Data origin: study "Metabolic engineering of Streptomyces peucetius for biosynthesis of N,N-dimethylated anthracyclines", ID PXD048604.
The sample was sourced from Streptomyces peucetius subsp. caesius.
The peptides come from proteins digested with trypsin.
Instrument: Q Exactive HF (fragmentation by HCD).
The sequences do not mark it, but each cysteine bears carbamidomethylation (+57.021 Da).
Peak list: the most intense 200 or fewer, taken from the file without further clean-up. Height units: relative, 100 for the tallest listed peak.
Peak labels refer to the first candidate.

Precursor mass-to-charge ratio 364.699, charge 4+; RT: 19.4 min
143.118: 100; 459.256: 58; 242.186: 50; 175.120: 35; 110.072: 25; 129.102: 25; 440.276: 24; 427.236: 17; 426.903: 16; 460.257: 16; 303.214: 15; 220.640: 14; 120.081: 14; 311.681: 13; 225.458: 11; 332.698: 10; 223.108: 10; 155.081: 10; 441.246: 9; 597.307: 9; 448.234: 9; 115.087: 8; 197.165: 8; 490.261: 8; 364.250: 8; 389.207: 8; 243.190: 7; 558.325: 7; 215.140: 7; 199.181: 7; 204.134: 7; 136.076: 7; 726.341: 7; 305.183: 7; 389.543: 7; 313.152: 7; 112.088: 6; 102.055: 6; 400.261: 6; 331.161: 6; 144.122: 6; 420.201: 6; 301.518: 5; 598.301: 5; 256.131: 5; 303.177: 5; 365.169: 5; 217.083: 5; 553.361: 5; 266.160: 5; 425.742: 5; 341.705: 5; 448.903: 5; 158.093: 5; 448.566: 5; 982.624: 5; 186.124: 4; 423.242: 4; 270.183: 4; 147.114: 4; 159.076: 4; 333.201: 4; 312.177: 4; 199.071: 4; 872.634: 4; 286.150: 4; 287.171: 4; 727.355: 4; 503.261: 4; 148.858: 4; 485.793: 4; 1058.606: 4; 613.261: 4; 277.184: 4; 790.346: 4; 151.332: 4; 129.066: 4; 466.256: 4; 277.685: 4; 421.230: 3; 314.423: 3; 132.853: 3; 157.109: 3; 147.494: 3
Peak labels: 175.120 is y1 | 303.214 is y2 | 440.276 is y3 | 220.640 is y3²⁺ | 553.361 is y4 | 277.184 is y4²⁺ | 341.705 is y5²⁺ | 448.234 is y10³⁺ | 157.109 is y1-H2O | 158.093 is y1-NH3 | 423.242 is y3-NH3 | 332.698 is y5-H2O²⁺ | 199.181 is a2 | 102.055 is imm E | 110.072 is imm H | 112.088 is imm R-NH3 | 333.201 is y5-H2O²⁺ iso1 | 448.566 is y10³⁺ iso1 | 448.903 is y10³⁺ iso2
Peptide: LLRM(+15.99)EDELHKR
Confidence in the match: 99%
Also possible: nothing close
Calculated monoisotopic mass: 1454.7664 Da
Explained intensity: 24%
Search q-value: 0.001
Protein match: ATP-dependent Clp protease ATP-binding subunit (OGH68_20580, A0ABY6ICN5)
Location: 503-513